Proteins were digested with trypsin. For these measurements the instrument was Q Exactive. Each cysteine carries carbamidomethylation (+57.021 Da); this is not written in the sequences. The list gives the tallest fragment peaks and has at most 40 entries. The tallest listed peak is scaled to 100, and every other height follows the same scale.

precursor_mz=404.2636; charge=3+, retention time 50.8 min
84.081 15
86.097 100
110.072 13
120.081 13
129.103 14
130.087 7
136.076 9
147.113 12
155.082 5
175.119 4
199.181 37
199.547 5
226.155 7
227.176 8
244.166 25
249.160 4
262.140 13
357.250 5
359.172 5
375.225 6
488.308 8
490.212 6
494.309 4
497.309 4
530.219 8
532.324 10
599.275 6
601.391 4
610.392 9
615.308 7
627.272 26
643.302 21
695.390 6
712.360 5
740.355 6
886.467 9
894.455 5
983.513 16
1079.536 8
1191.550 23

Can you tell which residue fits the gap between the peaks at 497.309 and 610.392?
The residue mass of leucine or isoleucine (L/I) is 113.084, which matches the gap of 113.083.

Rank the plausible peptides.
KPAISILLIDK
Confidence in the match: 0.99

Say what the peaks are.
147.11 [y1], 262.14 [y2], 375.23 [y3], 488.31 [y4], 601.39 [y5], 226.16 [b2], 497.31 [b5], 249.16 [b5(2+)], 610.39 [b6], 129.10 [y1-H2O], 130.09 [y1-NH3], 84.08 [imm K-NH3], 86.10 [imm L/I]

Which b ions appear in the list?
b2, b5 and b6.

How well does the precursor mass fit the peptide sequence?
Error in ppm: -0.6 (calculated m/z 404.2638).

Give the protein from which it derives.
Pyridine nucleotide-disulfide oxidoreductase (FUT82_09305, A0A0B7GWH3, Treponema phagedenis), residues 26 to 36.

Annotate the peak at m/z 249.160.
The signal at m/z 249.160 corresponds to b5(2+), namely the first 5 residues (KPAIS), charge 2+.